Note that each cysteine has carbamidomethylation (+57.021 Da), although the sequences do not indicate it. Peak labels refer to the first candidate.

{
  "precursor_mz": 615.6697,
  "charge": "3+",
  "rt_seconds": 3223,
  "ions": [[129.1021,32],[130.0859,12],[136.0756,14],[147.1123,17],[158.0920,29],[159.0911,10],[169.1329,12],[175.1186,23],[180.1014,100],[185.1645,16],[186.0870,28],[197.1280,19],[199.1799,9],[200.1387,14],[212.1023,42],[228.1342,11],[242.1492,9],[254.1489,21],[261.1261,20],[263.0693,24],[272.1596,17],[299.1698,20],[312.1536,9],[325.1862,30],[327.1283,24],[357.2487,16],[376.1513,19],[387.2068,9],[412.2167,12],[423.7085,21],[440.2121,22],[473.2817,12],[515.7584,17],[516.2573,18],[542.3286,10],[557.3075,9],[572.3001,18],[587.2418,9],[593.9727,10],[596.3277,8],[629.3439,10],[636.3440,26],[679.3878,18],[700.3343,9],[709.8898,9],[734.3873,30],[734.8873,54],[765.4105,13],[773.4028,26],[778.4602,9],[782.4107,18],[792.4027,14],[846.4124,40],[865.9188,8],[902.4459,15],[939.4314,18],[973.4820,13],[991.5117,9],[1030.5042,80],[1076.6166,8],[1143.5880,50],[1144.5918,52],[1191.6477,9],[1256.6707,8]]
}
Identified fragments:
- y1, 147.1123
- y3, 357.2487
- y5, 542.3286
- y6, 679.3878
- y7, 778.4602
- y10, 1076.6166
- y11, 1191.6477
- y11++, 596.3277
- y13++, 709.8898
- b2, 186.0870
- b3, 299.1698
- y1-H2O, 129.1021
- y1-NH3, 130.0859
- y14-NH3++, 765.4105
- b6-H2O, 636.3440
- a2, 158.0920
What it could be: {"NAIQNLN(+0.98)GQLVHGQPIK": "98%"}
Precursor error: -1.7 ppm; Intensity explained: 20%; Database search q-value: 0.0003; Residues whose order the peaks leave open: N1-A2, N5-L6, G8-L10, G13-Q14, P15-I16

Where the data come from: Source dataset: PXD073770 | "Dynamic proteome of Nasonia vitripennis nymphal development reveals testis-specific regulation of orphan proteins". Taxonomy: Nasonia vitripennis. Proteins were subjected to digestion with trypsin. The data come from Q Exactive HF.